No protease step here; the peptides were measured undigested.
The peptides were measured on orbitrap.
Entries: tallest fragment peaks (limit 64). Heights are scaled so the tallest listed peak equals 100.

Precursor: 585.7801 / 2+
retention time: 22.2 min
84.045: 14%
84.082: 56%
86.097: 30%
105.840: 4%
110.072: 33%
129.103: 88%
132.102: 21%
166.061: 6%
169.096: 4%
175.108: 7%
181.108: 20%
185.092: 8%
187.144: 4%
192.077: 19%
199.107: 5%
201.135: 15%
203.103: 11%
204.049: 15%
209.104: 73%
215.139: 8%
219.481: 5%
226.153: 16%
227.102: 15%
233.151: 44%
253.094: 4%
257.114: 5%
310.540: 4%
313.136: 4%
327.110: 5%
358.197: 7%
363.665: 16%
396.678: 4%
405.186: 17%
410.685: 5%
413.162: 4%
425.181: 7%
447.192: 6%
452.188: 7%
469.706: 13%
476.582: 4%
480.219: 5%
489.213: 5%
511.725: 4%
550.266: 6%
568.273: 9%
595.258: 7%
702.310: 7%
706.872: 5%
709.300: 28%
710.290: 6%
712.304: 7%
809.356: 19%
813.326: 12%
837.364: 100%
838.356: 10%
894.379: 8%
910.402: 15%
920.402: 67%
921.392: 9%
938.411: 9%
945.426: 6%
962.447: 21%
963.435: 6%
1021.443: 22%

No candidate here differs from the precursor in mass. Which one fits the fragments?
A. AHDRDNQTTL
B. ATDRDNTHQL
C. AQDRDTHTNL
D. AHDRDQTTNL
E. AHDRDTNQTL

A fits best. Ion matches (b and y): 10 for A, 2 for B, 2 for C, 5 for D and 8 for E.

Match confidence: high
Explained peaks:
837.36 → b7
209.10 → b2
920.40 → b8-18
233.15 → y2
110.07 → Imm-H
86.10 → Imm-L/I
709.30 → b6
1021.44 → b9-18
132.10 → y1
962.45 → y8
181.11 → a2
84.05 → Imm-Q-17
469.71 → b8^2
203.10 → int(TT)
938.41 → b8
921.39 → b8-17
185.09 → int(TT-18)
215.14 → y2-18
175.11 → int(TT-28)
595.26 → b5
945.43 → y8-17
550.27 → y9^2
253.09 → int(HD)
511.73 → b9-17^2